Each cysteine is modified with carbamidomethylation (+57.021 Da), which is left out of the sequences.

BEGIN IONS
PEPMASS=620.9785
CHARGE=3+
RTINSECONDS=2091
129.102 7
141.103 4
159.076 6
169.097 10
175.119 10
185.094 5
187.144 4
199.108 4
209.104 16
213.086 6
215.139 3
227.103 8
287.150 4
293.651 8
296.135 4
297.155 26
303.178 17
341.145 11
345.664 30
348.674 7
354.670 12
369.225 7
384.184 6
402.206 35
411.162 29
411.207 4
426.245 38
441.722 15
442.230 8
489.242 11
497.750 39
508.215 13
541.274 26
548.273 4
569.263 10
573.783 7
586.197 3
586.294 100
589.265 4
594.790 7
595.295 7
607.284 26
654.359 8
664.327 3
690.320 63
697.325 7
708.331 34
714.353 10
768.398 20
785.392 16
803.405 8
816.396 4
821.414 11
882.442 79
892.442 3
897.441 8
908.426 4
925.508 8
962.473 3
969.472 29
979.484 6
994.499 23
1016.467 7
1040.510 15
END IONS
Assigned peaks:
175.119	y1 +R
303.178	y3 +AG
489.242	y5 +GE
586.294	y6 +P
293.651	y6^2
714.353	y7 +Q
785.392	y8 +A
882.442	y9 +P
441.722	y9^2
969.472	y10 +S
1040.510	y11 +A
209.104	b2 +HA
296.135	b3 +S
411.162	b4 +D
508.215	b5 +P
607.284	b6 +V
708.331	b7 +T
354.670	b7^2
821.414	b8 +I
411.207	b8^2
979.484	b10 +AS
569.263	y6-NH3
697.325	y7-NH3
348.674	y7-H2O^2
690.320	b7-H2O
345.664	b7-H2O^2
803.405	b8-H2O
402.206	b8-H2O^2
141.103	PA-CO internal
159.076	AS internal
169.097	PA internal
185.094	SP internal
187.144	TI-CO internal
213.086	DP internal
215.139	TI internal
297.155	PAQ internal
384.184	SPAQ internal
442.230	y9^2+i
Interpretation: HASDPVTIASPAQPGEAGR
Confidence in the match: 99%
Other candidates: none found
Calculated monoisotopic mass: 1859.9126 Da | Error: +0.6 ppm | Bond coverage: 15 of 18 | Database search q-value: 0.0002 | Protein match: 2-isopropylmalate synthase (leuA, P9WQB3) | Order not shown by the fragments: H1-A2, G15-E16, A17-G18

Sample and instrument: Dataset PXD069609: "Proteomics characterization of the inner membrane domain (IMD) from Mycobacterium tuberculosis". The sample is from Mycobacterium tuberculosis TBR27. Experimental condition: material: inner membrane domain fraction; medium: Middlebrook 7H9 with OADC. The protein sample was treated with trypsin for digestion. Spectrometer: Q Exactive.